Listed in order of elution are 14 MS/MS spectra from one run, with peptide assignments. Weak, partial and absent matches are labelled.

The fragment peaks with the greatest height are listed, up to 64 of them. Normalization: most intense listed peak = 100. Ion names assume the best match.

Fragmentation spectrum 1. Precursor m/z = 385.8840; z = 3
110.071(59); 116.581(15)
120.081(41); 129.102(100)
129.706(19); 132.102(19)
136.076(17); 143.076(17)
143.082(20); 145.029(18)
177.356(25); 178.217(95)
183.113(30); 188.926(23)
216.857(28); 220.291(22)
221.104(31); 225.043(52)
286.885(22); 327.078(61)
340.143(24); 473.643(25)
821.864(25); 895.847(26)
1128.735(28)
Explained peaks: no assignments
ID: unassigned

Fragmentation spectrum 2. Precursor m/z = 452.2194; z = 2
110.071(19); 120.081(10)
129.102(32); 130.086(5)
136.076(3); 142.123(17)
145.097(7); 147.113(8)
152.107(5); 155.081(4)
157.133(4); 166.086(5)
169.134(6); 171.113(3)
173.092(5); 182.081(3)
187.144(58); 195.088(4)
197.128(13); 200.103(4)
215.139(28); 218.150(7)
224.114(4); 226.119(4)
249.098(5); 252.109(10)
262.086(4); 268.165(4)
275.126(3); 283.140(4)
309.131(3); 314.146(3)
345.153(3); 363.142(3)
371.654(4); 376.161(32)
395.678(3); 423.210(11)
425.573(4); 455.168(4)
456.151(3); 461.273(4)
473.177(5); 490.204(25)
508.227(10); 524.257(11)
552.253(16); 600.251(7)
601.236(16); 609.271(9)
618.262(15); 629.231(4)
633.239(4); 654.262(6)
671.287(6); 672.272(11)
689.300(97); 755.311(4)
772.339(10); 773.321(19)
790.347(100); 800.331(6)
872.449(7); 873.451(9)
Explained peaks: y1 +Y at 182.081, y3 +HG at 376.161, y4 +N at 490.204, y5 +Q at 618.262, y6 +A at 689.300, y6++ at 345.153, y7 +T at 790.347, y7++ at 395.678, b2 +IT at 215.139, y4-NH3 at 473.177, y5-NH3 at 601.236, y6-NH3 at 672.272, y7-H2O at 772.339, y7-NH3 at 773.321, b2-H2O at 197.128, b3-H2O at 268.165, a2 at 187.144, int(TA-CO) at 145.097, int(TA-H2O) at 155.081, int(TA) at 173.092, int(HG) at 195.088, int(AQ) at 200.103, int(NH-CO) at 224.114, int(NH) at 252.109, int(NHG) at 309.131, int(AQN) at 314.146, imm H at 110.071, imm Y at 136.076
ID: ITAQNHGY - secure, 98%
Molecular formula: C39H58N12O13
Intensity explained: 67%
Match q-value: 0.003
Taxon: Homo sapiens

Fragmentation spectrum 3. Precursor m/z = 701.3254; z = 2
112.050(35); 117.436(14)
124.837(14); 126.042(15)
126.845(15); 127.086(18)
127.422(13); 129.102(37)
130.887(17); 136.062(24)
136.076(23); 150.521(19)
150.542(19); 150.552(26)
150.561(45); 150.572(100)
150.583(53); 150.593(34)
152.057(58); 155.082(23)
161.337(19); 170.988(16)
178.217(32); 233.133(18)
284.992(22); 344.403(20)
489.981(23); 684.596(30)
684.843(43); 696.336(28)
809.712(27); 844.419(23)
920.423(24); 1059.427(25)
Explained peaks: no assignments
ID: no confident match

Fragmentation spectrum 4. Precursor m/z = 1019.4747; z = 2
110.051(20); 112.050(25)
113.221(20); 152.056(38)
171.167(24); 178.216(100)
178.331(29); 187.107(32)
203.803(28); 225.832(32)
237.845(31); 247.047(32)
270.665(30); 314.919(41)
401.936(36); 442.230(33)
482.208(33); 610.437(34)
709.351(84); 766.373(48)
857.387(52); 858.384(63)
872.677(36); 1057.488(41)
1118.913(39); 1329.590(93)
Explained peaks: no assignments
ID: unassigned

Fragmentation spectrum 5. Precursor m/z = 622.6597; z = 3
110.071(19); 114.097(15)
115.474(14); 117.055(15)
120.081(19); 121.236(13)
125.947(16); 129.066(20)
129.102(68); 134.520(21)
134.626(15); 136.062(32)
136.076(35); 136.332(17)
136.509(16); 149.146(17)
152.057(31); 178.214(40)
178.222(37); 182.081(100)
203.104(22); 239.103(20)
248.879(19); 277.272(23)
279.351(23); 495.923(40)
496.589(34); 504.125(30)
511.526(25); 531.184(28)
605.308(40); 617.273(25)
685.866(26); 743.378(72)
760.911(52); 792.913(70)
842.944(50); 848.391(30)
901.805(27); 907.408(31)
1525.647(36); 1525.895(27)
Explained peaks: no assignments
ID: not identified

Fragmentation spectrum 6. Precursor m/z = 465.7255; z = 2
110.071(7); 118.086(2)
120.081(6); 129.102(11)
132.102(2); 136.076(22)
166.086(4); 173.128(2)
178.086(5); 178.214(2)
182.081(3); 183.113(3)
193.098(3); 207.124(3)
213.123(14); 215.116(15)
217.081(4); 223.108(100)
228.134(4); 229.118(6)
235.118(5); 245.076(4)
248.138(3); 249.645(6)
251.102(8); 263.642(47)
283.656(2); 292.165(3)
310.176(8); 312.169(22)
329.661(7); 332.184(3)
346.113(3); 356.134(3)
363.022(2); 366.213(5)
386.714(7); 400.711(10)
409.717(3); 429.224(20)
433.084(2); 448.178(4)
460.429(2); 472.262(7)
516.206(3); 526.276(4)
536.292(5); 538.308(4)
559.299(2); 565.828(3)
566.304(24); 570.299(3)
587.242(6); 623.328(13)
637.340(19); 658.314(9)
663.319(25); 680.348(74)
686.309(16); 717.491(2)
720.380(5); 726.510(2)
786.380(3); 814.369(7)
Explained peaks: no assignments
ID: unassigned

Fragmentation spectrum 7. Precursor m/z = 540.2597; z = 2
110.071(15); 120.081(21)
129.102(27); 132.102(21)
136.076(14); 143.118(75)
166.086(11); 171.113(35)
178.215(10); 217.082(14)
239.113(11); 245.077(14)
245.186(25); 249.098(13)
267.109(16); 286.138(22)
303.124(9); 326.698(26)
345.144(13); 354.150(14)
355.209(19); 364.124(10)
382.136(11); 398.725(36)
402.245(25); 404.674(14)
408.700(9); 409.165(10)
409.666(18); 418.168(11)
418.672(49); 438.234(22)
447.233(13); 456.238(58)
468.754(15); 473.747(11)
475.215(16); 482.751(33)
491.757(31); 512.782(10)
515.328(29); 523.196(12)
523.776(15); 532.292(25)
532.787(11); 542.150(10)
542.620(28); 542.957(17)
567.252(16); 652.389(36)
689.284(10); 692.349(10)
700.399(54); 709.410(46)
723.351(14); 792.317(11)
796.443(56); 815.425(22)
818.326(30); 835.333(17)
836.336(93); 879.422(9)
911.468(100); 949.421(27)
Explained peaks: y1 +I at 132.102, y2 +L at 245.186, b2 +TH at 239.113, b5++ +HND at 303.124, b7 +TE at 835.333, b7++ at 418.168, b7-H2O++ at 409.165, imm H at 110.071
ID: THHNDTELI - outside chance, 35%; alternatively something unlisted - favoured, 65%

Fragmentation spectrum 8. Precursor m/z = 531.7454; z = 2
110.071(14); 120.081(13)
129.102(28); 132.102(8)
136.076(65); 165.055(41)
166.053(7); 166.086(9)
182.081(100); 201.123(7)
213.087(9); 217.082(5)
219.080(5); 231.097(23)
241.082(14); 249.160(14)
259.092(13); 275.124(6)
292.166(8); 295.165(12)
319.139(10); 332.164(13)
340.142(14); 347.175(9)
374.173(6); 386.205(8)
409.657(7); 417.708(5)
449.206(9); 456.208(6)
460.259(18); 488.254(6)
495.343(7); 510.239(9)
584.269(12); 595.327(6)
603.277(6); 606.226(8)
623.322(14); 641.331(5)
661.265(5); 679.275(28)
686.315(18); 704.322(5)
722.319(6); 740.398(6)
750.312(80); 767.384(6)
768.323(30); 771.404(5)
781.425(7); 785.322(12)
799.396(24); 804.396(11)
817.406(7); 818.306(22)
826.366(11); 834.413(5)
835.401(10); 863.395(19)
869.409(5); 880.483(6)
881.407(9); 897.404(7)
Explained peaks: y1 +Y at 182.081, y2 +L at 295.165, y5 +KM[Oxidation]A at 641.331, y6 +Y at 804.396, b2 +EE at 259.092, b6 at 768.323, b7 +L at 881.407, y6-CH4SO at 740.398, b2-H2O at 241.082, b5-H2O at 679.275, b5-H2O++ at 340.142, b6-CH4SO at 704.322, b6-H2O at 750.312, b7-CH4SO at 817.406, b7-H2O at 863.395, a2 at 231.097, int(M[Oxidation]A) at 219.080, int(YK) at 292.166, int(M[Oxidation]AL) at 332.164, int(KM[Oxidation]A) at 347.175, int(KM[Oxidation]AL) at 460.259, int(YKM[Oxidation]A) at 510.239, imm Y at 136.076
ID: EEYKM[Oxidation]ALY - probable, 85%; alternatively something unlisted - outside chance, 15%
Molecular formula: C48H71N9O16S
Intensity explained: 54%
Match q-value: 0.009
Taxon: Homo sapiens

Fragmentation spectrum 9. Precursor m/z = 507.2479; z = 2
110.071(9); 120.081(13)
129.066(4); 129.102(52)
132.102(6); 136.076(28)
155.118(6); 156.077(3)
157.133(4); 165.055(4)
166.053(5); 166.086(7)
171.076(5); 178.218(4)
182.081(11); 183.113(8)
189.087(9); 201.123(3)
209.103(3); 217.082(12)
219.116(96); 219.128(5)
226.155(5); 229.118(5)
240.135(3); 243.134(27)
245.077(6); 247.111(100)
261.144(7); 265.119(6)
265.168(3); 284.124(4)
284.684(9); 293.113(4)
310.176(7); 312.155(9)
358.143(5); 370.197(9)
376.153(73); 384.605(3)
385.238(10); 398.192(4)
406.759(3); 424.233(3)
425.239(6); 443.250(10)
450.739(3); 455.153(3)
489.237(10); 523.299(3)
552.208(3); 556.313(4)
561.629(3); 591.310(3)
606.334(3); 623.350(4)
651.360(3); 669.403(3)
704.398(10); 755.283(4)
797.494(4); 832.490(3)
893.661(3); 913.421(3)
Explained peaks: no assignments
ID: no confident match

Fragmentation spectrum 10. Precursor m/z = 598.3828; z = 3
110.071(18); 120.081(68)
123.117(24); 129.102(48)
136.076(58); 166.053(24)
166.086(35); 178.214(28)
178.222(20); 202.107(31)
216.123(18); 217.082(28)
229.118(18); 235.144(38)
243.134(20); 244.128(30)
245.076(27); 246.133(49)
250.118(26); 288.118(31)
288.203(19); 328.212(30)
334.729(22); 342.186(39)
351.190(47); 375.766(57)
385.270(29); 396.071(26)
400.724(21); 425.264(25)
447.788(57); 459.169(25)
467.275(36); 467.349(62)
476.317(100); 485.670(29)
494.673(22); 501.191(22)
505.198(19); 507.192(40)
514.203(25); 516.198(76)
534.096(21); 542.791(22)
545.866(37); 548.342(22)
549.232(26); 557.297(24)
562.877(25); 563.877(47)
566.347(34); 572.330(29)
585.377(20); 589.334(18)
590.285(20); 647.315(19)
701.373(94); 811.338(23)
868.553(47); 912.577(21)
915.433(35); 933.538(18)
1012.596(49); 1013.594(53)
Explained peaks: no assignments
ID: no confident match

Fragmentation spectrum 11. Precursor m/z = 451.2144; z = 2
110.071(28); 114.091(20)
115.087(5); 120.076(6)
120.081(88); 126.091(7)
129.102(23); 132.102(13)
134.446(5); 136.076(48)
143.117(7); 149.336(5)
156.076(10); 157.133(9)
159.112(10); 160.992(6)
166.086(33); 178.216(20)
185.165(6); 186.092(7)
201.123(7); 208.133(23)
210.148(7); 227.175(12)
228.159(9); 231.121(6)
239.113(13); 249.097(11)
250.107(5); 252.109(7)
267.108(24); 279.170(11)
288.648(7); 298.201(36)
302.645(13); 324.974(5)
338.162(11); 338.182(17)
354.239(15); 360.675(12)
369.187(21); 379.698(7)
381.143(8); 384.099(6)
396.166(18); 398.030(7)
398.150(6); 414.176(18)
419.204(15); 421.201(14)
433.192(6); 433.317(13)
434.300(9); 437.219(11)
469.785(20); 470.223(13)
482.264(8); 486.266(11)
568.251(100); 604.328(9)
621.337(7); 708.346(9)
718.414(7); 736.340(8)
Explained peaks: y1 +F at 166.086, b2 +HE at 267.108, b3 +F at 414.176, b5 +PG at 568.251, b7 +PA at 736.340, b2-H2O at 249.097, b3-H2O at 396.166, a2 at 239.113, a7 at 708.346, imm H at 110.071, imm F at 120.081
ID: HEFPGPAF - favoured, 65%; alternatively something unlisted - outside chance, 35%

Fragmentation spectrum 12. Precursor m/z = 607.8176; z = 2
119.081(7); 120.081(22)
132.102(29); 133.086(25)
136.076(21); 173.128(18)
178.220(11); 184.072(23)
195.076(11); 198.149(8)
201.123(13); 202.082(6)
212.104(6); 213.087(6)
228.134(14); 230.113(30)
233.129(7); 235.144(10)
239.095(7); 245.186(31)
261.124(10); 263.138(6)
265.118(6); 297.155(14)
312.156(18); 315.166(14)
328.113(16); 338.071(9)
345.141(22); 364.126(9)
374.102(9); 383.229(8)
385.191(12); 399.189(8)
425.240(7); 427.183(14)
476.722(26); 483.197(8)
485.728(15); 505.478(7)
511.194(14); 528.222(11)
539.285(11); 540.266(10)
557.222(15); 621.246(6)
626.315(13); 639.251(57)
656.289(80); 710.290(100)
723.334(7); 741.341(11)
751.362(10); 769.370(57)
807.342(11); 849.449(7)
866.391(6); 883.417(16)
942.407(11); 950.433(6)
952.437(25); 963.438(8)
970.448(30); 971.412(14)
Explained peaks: y1 +L at 132.102, y2 +L at 245.186, b2 +TQ at 230.113, b3 +D at 345.141, b5 +PD at 557.222, b6 +V at 656.289, b7 +L at 769.370, b8 +N at 883.417, b9 +S at 970.448, b2-H2O at 212.104, b2-NH3 at 213.087, b3-NH3 at 328.113, b7-H2O at 751.362, b8-NH3 at 866.391, b9-H2O at 952.437, int(SL-CO) at 173.128, int(NS-H2O) at 184.072, int(SL) at 201.123, int(NS) at 202.082, int(LN) at 228.134, int(LNS-H2O) at 297.155, int(PDV) at 312.156, int(LNS) at 315.166, int(PDVL) at 425.240, int(DPDV) at 427.183, int(PDVLN) at 539.285, int(PDVLNS) at 626.315
ID: TQDPDVLNSLL - secure, 99%
Molecular formula: C52H87N13O20
Intensity explained: 50%
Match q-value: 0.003
Taxon: Homo sapiens

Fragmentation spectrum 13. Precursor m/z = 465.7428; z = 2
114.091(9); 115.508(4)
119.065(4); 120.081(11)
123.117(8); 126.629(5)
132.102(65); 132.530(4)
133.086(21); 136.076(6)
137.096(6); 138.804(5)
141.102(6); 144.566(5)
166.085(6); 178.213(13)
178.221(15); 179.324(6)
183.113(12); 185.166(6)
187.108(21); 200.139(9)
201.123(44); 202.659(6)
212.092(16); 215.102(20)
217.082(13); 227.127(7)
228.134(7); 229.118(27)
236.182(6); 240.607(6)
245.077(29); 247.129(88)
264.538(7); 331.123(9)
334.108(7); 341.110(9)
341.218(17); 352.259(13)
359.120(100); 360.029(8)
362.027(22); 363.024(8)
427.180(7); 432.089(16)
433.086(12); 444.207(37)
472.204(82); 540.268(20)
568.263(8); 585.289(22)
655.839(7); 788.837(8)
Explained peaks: y1 +L at 132.102, y2 +D at 247.129, b2 +DE at 245.077, b3 +N at 359.120, b4 +L at 472.204, b5 +L at 585.289, y1-H2O at 114.091, y2-H2O at 229.118, b3-H2O at 341.110, b5-NH3 at 568.263, a2 at 217.082, a3 at 331.123, a4 at 444.207, int(VD-CO) at 187.108, int(NL-CO) at 200.139, int(VD) at 215.102, int(NL) at 228.134, int(NLL) at 341.218
ID: DENLLVDL - secure, 98%
Molecular formula: C40H67N9O16
Intensity explained: 61%
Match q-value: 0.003
Taxon: Homo sapiens

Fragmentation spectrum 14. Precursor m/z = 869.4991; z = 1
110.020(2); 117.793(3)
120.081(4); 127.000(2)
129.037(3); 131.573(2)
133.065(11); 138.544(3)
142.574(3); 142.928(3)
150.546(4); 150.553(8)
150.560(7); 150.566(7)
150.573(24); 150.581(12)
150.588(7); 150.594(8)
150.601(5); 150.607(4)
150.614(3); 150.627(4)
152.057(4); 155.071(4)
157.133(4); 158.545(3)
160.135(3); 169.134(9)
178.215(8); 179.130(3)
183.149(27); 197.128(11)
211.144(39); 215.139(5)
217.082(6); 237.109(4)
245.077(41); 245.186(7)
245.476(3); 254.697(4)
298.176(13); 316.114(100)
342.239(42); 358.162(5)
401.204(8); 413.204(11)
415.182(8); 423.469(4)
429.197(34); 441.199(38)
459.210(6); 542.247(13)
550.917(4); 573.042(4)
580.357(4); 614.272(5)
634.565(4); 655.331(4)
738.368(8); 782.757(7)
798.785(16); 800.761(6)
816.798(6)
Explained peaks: y2 +IL at 245.186, y3 +P at 342.239, b2 +DE at 245.077, b3 +A at 316.114, b4 +L at 429.197, a2 at 217.082, a4 at 401.204
ID: DEALVPIL - probable, 85%; alternatively something unlisted - outside chance, 15%
Molecular formula: C40H68N8O13
Intensity explained: 36%
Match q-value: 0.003

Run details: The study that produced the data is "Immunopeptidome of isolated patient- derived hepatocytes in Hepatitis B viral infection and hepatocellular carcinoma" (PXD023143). Derived from Homo sapiens. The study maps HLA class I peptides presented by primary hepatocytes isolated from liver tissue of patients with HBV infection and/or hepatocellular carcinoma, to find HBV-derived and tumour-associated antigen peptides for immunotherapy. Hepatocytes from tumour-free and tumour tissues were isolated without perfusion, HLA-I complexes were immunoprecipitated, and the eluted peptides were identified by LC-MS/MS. HLA-I immunoprecipitation from isolated hepatocytes; peptides eluted with 0.15% TFA, 10 kDa filtered, C18/HLB desalted; nanoLC (50 cm C18, 2 h gradient) on Orbitrap Fusion Lumos, positive mode, DDA with HCD fragmentation. The peptides under study were measured in the absence of a protease digestion step. How were the spectra acquired? On Orbitrap Fusion Lumos, using HCD.